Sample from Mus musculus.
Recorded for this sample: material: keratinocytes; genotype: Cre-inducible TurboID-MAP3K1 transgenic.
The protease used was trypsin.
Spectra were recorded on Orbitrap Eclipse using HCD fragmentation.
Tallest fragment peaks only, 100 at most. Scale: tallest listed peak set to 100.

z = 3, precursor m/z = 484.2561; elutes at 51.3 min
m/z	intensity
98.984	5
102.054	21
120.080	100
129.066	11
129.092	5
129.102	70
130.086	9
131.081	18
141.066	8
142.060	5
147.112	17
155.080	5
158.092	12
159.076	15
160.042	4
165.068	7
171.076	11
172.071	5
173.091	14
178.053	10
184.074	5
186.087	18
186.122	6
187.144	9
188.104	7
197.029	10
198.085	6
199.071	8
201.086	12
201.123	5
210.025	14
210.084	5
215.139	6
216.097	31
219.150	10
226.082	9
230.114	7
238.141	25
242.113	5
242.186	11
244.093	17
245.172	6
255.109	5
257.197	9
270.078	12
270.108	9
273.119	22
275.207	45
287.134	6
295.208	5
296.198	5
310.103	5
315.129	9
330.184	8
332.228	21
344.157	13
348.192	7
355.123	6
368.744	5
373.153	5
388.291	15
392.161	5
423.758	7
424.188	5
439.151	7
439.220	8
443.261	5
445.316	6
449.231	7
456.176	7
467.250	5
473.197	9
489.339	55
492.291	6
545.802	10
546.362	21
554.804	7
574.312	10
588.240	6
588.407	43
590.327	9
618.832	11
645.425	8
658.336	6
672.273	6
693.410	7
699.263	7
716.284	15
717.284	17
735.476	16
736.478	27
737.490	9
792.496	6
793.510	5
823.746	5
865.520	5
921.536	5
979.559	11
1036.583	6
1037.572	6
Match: [+57.0215]-TNAENEFVTIKK - 65% / TNAENE[+57.0215]FVTIKK - 15% / TNAE[+57.0215]NEFVTIKK - 5%
Too few site-determining ions to place the modification firmly.
Observed mass: 1449.746 Da
Explained peaks (first sequence): immonium E 102.054 | immonium F 120.080 | y1-H2O 129.102 | y1-NH3 130.086 | a1 131.081 | y1 147.112 | b1 159.076 | y4++ 245.172 | b2-H2O 255.109 | y2-H2O 257.197 | b2 273.119 | y2 275.207 | int NAE 315.129 | b3 344.157 | int FVT 348.192 | y3 388.291 | y7-H2O++ 423.758 | b4-NH3 456.176 | b4 473.197 | y4 489.339 | y5 588.407 | b6-NH3 699.263 | b6 716.284 | y6 735.476